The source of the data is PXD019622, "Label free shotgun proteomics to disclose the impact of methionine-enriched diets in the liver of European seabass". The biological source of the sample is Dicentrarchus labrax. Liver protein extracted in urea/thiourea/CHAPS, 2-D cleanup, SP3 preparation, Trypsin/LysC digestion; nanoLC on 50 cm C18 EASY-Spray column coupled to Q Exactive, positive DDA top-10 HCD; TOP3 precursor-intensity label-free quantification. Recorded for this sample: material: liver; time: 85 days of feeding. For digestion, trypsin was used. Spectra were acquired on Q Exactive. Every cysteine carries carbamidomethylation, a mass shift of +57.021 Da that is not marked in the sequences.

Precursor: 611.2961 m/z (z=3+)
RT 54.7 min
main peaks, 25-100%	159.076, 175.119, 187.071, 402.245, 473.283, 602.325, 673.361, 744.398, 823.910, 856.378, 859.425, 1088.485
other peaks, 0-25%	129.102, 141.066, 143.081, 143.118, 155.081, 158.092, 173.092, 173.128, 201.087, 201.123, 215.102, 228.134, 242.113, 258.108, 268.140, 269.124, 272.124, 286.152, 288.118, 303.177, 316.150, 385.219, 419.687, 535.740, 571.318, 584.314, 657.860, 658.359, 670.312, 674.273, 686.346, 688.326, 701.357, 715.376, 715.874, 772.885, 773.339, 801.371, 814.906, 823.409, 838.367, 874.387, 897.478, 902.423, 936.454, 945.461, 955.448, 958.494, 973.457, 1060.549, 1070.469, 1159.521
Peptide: DATDDRVTVDAAEAVQR (confidence 0.99)
Modifications: none | Formula: C73H122N24O31 | Theoretical neutral mass: 1830.8708 Da | Error: -2.4 ppm | Share of listed intensity explained: 86% | Backbone bonds with an ion: 15 of 16 | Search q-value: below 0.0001 | Protein's organism: Dicentrarchus labrax | Measured neutral mass: 1830.866 Da
Ions assigned: 602.325 [y5], 159.076 [a2], 473.283 [y4], 673.361 [y6], 859.425 [y8], 187.071 [b2], 744.398 [y7], 1088.485 [b10], 175.119 [y1], 402.245 [y3], 823.910 [y15^2+i], 856.378 [b8-H2O], 303.177 [y2], 823.409 [y15^2], 874.387 [b8], 973.457 [b9], 286.152 [y2-NH3], 228.134 [internal VQ], 1159.521 [b11], 201.087 [internal AE], 584.314 [y5-H2O], 215.102 [internal VD], 715.874 [y13^2+i], 674.273 [b6], 958.494 [y9], 173.092 [internal AT], 715.376 [y13^2], 173.128 [internal VT-CO], 945.461 [a9], 773.339 [b7], 772.885 [y14^2], 535.740 [b10-H2O^2], 316.150 [internal TVD], 258.108 [internal DAA], 143.081 [internal AA], 955.448 [b9-H2O], 288.118 [b3], 201.123 [internal VT], 158.092 [y1-NH3], 658.359 [y12^2+i], 155.081 [internal AT-H2O], 385.219 [y3-NH3], 657.860 [y12^2], 1070.469 [b10-H2O], 272.124 [internal AAE]